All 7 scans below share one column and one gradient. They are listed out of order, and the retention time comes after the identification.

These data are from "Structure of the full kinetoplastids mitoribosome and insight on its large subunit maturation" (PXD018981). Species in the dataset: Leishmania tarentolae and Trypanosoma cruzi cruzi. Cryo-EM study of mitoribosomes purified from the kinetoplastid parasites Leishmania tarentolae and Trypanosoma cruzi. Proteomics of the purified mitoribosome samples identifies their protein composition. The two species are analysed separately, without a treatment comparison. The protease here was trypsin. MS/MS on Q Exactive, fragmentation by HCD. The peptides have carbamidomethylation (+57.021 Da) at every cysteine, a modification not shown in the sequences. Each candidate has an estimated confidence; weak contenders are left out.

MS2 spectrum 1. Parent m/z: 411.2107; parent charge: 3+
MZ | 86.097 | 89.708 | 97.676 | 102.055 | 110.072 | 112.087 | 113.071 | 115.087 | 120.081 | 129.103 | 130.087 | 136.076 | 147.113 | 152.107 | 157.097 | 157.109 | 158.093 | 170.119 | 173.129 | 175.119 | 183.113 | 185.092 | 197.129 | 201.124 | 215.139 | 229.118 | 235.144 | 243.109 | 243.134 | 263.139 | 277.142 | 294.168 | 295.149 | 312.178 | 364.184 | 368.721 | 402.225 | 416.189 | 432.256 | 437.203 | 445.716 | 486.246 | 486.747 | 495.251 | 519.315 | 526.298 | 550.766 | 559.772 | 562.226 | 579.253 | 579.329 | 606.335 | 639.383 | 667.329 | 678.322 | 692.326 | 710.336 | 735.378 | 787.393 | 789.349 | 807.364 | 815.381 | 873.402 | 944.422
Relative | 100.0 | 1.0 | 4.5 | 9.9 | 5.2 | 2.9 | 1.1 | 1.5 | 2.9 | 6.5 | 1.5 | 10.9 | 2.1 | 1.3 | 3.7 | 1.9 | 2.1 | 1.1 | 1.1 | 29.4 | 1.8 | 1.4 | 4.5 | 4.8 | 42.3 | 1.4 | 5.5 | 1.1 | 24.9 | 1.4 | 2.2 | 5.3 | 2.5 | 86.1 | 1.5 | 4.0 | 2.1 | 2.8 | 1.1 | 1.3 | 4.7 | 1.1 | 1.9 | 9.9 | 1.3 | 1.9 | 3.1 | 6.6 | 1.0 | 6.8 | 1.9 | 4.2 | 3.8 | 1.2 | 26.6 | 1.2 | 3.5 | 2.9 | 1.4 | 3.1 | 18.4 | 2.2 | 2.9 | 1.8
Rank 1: LEVYGSRDHR
Certainty: 99%
Assignments: 86.097 L/I immonium, 312.178 y2, 215.139 a2, 175.119 y1, 243.134 b2, 136.076 Y immonium, 102.055 E immonium, 495.251 y8++, 559.772 y9++, 235.144 int(VY-CO), 294.168 y2-H2O, 110.072 H immonium, 201.124 int(EV-CO), 445.716 y7++, 710.336 y6-NH3, 550.766 y9-H2O++, 873.402 y7-NH3, 112.087 R-NH3 immonium, 416.189 int(GSRD), 295.149 y2-NH3, 158.093 y1-NH3, 157.109 y1-H2O, 364.184 y6++, 263.139 int(VY), 229.118 int(EV), 437.203 y7-NH3++, 486.246 y8-H2O++
Recorded at 32.4 min

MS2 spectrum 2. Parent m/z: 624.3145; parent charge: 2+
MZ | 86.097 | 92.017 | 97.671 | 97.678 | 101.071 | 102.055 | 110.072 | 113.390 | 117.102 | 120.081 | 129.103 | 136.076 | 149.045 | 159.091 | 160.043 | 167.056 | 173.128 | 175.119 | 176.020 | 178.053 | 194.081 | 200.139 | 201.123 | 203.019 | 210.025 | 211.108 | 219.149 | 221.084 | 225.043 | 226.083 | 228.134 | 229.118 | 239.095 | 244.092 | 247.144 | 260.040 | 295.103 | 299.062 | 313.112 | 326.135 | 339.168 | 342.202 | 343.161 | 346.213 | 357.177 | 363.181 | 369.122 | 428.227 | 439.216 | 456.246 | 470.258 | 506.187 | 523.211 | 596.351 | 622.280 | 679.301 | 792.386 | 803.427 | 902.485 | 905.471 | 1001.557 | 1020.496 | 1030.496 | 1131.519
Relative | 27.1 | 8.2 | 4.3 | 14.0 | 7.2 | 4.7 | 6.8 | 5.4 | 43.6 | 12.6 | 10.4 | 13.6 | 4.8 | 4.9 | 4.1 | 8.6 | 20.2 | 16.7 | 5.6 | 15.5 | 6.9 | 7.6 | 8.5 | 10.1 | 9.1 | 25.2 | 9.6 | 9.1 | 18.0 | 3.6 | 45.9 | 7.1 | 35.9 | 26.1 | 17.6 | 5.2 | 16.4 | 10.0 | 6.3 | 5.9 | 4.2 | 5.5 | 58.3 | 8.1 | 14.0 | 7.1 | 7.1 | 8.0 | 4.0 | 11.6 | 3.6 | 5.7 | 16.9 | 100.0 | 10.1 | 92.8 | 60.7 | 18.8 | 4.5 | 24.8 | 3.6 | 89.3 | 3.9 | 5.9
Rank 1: VQDLLGVCGMR
Certainty: 99%
Assignments: 679.301 y6, 1020.496 y9, 792.386 y7, 343.161 b3, 228.134 b2, 86.097 L/I immonium, 244.092 int(QD), 211.108 b2-NH3, 905.471 y8, 523.211 y4, 175.119 y1, 357.177 int(QDL), 456.246 b4, 622.280 y5, 201.123 int(DL-CO), 200.139 a2, 101.071 Q immonium, 229.118 int(DL), 363.181 y3, 1131.519 y10-NH3, 326.135 b3-NH3, 506.187 y4-NH3, 342.202 int(DLL), 439.216 b4-NH3, 470.258 int(QDLL)
Recorded at 97.0 min

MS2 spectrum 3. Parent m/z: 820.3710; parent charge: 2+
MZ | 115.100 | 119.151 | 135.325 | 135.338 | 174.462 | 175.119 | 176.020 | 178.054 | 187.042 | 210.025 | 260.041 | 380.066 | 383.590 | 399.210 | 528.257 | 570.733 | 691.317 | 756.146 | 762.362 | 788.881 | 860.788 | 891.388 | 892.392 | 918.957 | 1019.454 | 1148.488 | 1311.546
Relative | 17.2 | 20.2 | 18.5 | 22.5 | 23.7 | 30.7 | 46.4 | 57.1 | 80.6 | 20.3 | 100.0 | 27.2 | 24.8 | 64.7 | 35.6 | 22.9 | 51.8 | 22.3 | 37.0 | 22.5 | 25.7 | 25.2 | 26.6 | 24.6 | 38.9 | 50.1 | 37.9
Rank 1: LSQYEQEAYESHR
Certainty: 99%
Assignments: 399.210 y3, 691.317 y5, 1148.488 y9, 1019.454 y8, 1311.546 y10, 762.362 y6, 528.257 y4, 175.119 y1, 892.392 y7 M+1, 891.388 y7
Recorded at 57.1 min

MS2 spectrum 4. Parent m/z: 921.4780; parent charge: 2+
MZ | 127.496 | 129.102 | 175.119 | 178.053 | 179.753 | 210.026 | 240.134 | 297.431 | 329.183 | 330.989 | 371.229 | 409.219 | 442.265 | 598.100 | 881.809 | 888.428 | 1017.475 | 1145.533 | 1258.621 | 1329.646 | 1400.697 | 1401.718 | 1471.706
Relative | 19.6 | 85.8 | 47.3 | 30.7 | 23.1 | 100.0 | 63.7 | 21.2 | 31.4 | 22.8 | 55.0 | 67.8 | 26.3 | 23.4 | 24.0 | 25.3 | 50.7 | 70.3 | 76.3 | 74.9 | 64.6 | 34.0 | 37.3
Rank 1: EKLAAAIQEHVQDAYR
Certainty: 98%
Assignments: 1258.621 y10, 1329.646 y11, 1145.533 y9, 409.219 y3, 1400.697 y12, 240.134 b2-H2O, 371.229 b3, 1017.475 y8, 175.119 y1, 1471.706 y13, 442.265 b4, 888.428 y7
Recorded at 94.4 min

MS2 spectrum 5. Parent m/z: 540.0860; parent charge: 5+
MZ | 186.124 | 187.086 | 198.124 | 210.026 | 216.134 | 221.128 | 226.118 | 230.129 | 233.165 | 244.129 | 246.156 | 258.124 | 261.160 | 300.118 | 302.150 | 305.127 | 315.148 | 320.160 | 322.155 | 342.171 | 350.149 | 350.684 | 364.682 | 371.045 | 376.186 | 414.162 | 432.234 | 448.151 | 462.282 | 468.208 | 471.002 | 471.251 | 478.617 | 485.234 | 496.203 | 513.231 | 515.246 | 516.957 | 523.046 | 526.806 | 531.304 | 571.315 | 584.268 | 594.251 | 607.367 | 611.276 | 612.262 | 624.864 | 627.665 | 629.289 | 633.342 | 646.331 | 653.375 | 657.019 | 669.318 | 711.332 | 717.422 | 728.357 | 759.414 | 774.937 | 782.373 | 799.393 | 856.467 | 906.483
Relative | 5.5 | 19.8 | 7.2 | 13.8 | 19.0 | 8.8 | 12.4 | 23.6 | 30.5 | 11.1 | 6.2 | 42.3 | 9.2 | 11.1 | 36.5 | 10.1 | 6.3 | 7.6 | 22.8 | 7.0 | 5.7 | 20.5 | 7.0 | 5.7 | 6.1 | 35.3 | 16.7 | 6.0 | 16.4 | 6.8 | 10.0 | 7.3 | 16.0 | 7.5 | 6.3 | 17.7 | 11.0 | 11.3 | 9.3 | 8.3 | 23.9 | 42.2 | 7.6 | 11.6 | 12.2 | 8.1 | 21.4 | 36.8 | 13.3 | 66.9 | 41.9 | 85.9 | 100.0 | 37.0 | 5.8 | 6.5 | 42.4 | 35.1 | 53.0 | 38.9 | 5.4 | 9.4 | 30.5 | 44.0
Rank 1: SKPSDNVAWYDKGPVEWLPRPVR
Certainty: 99%
Assignments: 653.375 y11++, 629.289 b6, 717.422 y12++, 258.124 b5++, 571.315 y14+++, 633.342 y15+++, 774.937 y13++, 657.019 y16+++, 624.864 y10++, 414.162 int(PSDN), 728.357 b7, 856.467 y14++, 322.155 int(WY-CO), 612.262 b6-NH3, 216.134 b2, 513.231 int(PSDNV), 462.282 y7++, 478.617 y12+++, 607.367 y5-NH3, 516.957 y13+++, 300.118 int(PSD), 244.129 int(DK), 515.246 b5, 799.393 b8, 526.806 y8++, 611.276 b6-H2O, 584.268 int(PSDNVA), 198.124 b2-H2O, 364.682 b7++, 711.332 b7-NH3, 315.148 b6++, 350.149 int(WY), 186.124 y3++, 782.373 b8-NH3
Recorded at 121.3 min

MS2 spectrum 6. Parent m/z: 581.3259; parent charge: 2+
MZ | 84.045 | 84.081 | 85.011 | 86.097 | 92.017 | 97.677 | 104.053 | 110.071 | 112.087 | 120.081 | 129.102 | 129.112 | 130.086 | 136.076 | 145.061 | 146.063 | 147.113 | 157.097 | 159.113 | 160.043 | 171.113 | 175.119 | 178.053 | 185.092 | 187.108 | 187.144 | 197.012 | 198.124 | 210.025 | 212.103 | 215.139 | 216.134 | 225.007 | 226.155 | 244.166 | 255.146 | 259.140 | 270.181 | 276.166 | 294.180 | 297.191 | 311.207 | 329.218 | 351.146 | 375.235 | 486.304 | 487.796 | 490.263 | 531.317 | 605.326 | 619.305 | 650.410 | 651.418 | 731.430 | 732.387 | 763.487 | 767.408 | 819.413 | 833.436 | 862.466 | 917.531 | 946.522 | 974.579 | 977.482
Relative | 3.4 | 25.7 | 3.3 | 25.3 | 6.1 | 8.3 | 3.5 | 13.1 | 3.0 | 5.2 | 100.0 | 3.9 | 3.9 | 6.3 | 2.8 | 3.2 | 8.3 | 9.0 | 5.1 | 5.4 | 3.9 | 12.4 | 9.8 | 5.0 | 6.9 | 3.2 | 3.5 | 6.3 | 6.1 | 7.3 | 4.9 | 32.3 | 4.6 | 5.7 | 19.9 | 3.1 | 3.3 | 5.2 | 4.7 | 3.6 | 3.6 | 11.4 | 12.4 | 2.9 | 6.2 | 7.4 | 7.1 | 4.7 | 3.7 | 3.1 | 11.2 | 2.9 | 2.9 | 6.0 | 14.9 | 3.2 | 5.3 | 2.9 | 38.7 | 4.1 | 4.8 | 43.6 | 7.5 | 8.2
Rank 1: SKLTLEDVTR
Certainty: 99%
Assignments: 946.522 y8, 833.436 y7, 216.134 b2, 84.081 K-NH3 immonium, 86.097 L/I immonium, 732.387 y6, 175.119 y1, 329.218 b3, 311.207 b3-H2O, 619.305 y5, 198.124 b2-H2O, 375.235 y3, 490.263 y4, 276.166 y2, 129.112 R immonium, 84.045 E-H2O immonium, 259.140 y2-NH3, 112.087 R-NH3 immonium
Recorded at 64.7 min

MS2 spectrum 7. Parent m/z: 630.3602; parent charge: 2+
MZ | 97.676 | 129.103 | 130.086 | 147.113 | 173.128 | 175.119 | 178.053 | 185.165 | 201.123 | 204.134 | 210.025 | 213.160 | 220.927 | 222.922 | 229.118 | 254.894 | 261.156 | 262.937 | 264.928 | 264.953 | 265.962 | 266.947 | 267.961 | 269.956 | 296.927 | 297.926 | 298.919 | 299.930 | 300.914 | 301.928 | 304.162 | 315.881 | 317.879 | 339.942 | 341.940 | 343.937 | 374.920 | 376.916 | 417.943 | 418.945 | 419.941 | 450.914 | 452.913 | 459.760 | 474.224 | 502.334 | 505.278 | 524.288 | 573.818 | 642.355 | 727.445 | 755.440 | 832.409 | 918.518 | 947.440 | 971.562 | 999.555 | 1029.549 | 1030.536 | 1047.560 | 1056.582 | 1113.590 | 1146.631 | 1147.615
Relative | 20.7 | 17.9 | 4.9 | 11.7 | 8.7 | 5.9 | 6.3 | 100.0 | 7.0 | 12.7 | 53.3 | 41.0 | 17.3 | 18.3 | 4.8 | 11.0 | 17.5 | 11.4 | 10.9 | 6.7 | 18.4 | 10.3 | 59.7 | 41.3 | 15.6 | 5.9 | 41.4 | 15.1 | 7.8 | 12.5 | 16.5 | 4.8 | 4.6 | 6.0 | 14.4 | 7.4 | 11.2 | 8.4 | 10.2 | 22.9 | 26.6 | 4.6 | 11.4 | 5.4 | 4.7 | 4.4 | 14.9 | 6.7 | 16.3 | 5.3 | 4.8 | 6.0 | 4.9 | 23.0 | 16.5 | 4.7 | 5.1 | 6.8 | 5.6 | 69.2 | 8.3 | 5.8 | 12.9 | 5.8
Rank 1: IVEGSRLPFGGK
Certainty: 99%
Assignments: 185.165 a2, 1047.560 y10, 213.160 b2, 918.518 y9, 129.103 y1-H2O, 261.156 y3, 573.818 y11++, 505.278 y5, 1146.631 y11, 204.134 y2, 147.113 y1, 1056.582 b10, 1029.549 y10-H2O, 524.288 y10++, 755.440 b7, 1030.536 y10-NH3, 459.760 y9++, 642.355 b6, 999.555 b9, 130.086 y1-NH3, 727.445 a7, 971.562 a9
Recorded at 69.2 min